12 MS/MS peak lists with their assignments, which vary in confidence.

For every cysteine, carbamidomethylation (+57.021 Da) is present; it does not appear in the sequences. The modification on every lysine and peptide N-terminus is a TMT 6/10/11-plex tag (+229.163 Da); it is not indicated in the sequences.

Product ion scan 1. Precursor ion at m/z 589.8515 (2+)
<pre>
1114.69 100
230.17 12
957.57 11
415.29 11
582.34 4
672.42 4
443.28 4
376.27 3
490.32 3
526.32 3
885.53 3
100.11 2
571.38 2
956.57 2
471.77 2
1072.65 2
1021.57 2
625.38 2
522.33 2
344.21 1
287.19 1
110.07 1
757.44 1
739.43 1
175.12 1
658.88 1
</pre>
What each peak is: 376.27 y1 | 490.32 y2 | 287.19 b1 | 344.21 b2 | 443.28 b3 | 571.38 y3-H2O | 672.42 y4-CH4SO | 526.32 b4-CH4SO | 625.38 b5-CH4SO | 739.43 b6-CH4SO | 415.29 a3 | 230.17 tag ion
Rank 1: GGVM[Oxidation]VNK
Posterior probability: 75%
Other contenders: none of these - 25%

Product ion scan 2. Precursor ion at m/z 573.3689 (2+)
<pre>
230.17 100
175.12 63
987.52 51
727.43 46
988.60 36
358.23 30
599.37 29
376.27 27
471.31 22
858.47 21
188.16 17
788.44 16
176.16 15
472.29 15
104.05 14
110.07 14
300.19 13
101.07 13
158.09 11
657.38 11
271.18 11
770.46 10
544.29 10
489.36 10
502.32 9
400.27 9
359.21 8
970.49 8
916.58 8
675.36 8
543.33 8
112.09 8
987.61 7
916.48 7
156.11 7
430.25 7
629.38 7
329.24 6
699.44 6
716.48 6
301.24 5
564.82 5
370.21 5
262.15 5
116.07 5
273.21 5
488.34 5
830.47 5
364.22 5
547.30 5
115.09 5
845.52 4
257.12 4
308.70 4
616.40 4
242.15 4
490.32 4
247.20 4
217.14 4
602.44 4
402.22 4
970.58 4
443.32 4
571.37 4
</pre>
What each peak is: none made
Rank 1: none found

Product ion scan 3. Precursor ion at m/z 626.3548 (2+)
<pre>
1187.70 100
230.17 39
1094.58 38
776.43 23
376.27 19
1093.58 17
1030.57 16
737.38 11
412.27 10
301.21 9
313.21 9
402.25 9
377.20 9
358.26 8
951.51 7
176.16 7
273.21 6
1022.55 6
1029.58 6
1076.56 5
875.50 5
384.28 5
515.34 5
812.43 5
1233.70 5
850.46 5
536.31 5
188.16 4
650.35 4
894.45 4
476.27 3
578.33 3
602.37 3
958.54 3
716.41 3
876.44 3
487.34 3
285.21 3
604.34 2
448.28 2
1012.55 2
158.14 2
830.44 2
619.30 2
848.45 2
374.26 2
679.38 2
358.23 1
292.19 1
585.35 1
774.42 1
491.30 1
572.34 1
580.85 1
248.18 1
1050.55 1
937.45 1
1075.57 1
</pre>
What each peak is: 376.27 y1 | 536.31 y2 | 650.35 y3 | 737.38 y4 | 850.46 y5 | 951.51 y6 | 301.21 b1 | 402.25 b2 | 515.34 b3 | 602.37 b4 | 716.41 b5 | 876.44 b6 | 358.26 y1-H2O | 273.21 a1 | 374.26 a2 | 487.34 a3 | 848.45 a6 | 230.17 tag ion
Rank 1: ATISNCK
Posterior probability: 90%
Precursor error: -8.6 ppm | Taxon: Nematostella vectensis

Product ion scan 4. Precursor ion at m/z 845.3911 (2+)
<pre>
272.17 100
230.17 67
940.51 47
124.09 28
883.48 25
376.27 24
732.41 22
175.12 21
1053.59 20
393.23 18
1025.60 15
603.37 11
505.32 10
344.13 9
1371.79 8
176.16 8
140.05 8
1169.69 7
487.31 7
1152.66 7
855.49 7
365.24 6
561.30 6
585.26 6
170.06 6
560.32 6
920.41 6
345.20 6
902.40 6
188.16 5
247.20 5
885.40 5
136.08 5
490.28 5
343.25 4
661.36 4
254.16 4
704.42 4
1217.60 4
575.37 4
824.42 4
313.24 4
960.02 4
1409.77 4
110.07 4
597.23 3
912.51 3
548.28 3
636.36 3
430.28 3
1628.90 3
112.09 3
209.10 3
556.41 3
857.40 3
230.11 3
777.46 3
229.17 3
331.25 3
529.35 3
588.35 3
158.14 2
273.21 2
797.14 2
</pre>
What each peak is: none made
Rank 1: no confident match

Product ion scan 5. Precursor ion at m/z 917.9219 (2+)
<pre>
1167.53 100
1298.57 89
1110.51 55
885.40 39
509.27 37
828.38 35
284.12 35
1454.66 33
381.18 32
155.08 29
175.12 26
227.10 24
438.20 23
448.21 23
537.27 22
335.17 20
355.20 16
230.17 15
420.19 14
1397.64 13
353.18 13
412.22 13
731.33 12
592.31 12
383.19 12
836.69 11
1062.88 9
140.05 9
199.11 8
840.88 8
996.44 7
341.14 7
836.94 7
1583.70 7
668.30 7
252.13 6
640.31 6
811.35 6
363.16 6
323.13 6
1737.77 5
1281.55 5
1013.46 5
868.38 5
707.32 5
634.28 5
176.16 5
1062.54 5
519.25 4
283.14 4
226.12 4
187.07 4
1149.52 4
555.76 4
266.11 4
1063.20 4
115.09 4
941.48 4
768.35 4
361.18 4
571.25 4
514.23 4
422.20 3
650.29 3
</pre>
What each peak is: none made
Rank 1: none found

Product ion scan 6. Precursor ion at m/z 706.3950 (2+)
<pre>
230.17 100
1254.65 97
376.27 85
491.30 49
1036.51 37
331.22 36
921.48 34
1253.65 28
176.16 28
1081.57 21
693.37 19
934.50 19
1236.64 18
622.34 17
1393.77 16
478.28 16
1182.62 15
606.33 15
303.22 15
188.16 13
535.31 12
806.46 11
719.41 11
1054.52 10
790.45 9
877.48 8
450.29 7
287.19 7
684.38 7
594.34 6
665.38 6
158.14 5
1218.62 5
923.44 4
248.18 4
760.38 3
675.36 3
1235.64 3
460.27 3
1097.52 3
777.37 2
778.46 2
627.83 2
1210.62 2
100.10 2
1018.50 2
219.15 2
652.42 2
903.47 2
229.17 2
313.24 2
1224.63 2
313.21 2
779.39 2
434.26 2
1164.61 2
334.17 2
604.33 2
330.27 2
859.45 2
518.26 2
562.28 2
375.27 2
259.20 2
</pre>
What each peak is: 376.27 y1 | 491.30 y2 | 606.33 y3 | 934.50 y6 | 1081.57 y7 | 331.22 b1 | 478.28 b2 | 806.46 b5 | 921.48 b6 | 1036.51 b7 | 460.27 b2-H2O | 903.47 b6-H2O | 1018.50 b7-H2O | 303.22 a1 | 450.29 a2 | 778.46 a5 | 230.17 tag ion
Rank 1: TFLSQDDK
Posterior probability: 60%
Other contenders: none of these - 40%

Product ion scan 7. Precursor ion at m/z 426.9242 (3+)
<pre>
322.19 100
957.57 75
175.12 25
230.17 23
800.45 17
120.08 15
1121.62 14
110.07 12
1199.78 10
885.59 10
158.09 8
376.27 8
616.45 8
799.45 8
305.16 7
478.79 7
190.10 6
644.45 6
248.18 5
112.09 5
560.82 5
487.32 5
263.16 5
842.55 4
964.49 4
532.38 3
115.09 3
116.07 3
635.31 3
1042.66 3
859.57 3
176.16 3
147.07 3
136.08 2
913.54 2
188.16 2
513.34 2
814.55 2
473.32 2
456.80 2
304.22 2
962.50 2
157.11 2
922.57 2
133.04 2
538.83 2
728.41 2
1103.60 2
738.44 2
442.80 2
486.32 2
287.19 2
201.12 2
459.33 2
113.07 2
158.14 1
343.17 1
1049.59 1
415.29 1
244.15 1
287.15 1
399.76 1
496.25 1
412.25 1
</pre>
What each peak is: 175.12 y1 | 322.19 y2 | 635.31 y5 | 287.19 b1 | 644.45 b2 | 842.55 b4 | 957.57 b5 | 157.11 y1-H2O | 158.09 y1-NH3 | 305.16 y2-NH3 | 616.45 a2 | 814.55 a4 | 112.09 immonium R-NH3 | 120.08 immonium F | 230.17 tag ion
Rank 1: GKPTDFR
Posterior probability: 75%
Other contenders: none of these - 25%

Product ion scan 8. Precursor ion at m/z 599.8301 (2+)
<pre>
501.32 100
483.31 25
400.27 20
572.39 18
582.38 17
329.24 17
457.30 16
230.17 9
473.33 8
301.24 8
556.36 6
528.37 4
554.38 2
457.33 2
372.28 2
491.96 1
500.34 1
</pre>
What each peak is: none made
Rank 1: not identified

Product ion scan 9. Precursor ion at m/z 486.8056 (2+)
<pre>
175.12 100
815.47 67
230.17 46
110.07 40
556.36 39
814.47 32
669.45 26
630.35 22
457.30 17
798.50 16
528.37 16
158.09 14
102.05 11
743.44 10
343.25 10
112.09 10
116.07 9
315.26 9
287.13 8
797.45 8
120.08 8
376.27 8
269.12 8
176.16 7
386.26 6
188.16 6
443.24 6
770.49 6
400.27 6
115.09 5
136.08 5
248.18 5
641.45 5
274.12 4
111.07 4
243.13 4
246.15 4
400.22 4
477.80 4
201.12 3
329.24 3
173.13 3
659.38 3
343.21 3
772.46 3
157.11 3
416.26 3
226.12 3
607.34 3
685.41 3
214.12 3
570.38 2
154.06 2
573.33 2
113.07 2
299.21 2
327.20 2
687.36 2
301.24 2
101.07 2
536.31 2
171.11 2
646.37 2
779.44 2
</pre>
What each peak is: 175.12 y1 | 573.33 y5 | 630.35 y6 | 343.25 b1 | 400.27 b2 | 457.30 b3 | 556.36 b4 | 669.45 b5 | 798.50 b6 | 157.11 y1-H2O | 158.09 y1-NH3 | 287.13 y2-NH3 | 400.22 y3-NH3 | 315.26 a1 | 528.37 a4 | 641.45 a5 | 770.49 a6 | 477.80 p-H2O(2+) | 214.12 GGV internal | 243.13 LE internal | 327.20 GGVL internal | 102.05 immonium E | 112.09 immonium R-NH3 | 230.17 tag ion
Rank 1: LGGVLER
Posterior probability: 45%
Other contenders: LGGVIER - 45%; none of these - 10%
Mass alone cannot separate the I and L versions.

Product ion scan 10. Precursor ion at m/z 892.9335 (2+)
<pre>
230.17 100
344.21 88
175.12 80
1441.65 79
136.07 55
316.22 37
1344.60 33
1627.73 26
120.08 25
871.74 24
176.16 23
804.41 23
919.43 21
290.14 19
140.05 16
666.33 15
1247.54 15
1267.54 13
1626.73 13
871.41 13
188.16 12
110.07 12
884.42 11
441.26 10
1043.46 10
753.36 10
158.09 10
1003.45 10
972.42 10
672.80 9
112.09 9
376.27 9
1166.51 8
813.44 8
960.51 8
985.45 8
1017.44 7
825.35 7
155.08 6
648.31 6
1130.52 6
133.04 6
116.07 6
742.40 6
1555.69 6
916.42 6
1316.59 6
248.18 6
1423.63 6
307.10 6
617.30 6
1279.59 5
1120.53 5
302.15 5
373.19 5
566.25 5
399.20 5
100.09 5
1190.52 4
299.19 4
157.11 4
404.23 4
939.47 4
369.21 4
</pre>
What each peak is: 175.12 y1 | 290.14 y2 | 566.25 y4 | 825.35 y6 | 972.42 y7 | 1043.46 y8 | 1190.52 y9 | 1247.54 y10 | 1344.60 y11 | 672.80 y11(2+) | 1441.65 y12 | 344.21 b1 | 441.26 b2 | 742.40 b5 | 813.44 b6 | 960.51 b7 | 157.11 y1-H2O | 158.09 y1-NH3 | 1423.63 y12-H2O | 316.22 a1 | 884.42 p-NH3(2+) | 155.08 PG internal | 302.15 PGF internal | 373.19 PGFA internal | 399.20 PPGF internal | 617.30 PPGFAF internal | 112.09 immonium R-NH3 | 120.08 immonium F | 133.04 immonium C(cam) | 230.17 tag ion
Rank 1: NPPGFAFCVFEDR
Posterior probability: 98%
Precursor error: -1.7 ppm | Taxon: Nematostella vectensis

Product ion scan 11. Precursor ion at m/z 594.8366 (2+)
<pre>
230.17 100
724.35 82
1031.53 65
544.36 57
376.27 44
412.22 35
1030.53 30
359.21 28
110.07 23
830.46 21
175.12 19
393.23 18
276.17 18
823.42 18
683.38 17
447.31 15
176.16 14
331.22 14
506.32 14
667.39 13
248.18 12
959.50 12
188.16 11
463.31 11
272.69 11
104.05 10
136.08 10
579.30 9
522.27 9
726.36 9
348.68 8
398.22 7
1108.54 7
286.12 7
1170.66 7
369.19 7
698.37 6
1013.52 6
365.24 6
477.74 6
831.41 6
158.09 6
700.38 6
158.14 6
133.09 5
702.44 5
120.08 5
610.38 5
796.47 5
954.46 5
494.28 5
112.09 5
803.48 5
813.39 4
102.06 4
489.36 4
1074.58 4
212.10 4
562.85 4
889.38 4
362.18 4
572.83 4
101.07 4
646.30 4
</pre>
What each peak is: none made
Rank 1: no reliable match

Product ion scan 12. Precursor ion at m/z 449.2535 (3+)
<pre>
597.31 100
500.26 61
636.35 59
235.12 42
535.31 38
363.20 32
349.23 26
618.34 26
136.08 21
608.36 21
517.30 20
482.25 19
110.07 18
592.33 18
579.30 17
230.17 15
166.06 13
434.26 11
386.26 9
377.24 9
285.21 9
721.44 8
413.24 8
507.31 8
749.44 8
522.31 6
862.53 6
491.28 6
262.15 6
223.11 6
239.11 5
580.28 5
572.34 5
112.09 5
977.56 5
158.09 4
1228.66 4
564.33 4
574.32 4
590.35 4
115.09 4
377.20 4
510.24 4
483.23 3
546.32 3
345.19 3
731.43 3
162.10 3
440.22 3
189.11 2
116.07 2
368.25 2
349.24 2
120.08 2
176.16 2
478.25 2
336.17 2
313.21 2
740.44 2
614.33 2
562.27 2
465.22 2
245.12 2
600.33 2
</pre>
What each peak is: 262.15 y2 | 363.20 y3 | 500.26 y4 | 597.31 y5 | 377.24 b1 | 434.26 b2 | 535.31 b3 | 636.35 b4 | 749.44 b5 | 158.09 y1-NH3 | 245.12 y2-NH3 | 345.19 y3-H2O | 482.25 y4-H2O | 483.23 y4-NH3 | 579.30 y5-H2O | 580.28 y5-NH3 | 517.30 b3-H2O | 618.34 b4-H2O | 731.43 b5-H2O | 349.24 a1 | 507.31 a3 | 608.36 a4 | 721.44 a5 | 235.12 PH internal | 239.11 HT internal | 336.17 PHT internal | 413.24 TTIP internal | 110.07 immonium H | 112.09 immonium R-NH3 | 120.08 immonium F | 230.17 tag ion
Rank 1: FGTTIPHTSR
Posterior probability: 99%
Precursor error: +2.5 ppm

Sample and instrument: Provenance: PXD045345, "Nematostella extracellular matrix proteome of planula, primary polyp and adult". The sample was taken from Nematostella vectensis. Proteolytic enzyme: trypsin. MS instrument: Q Exactive.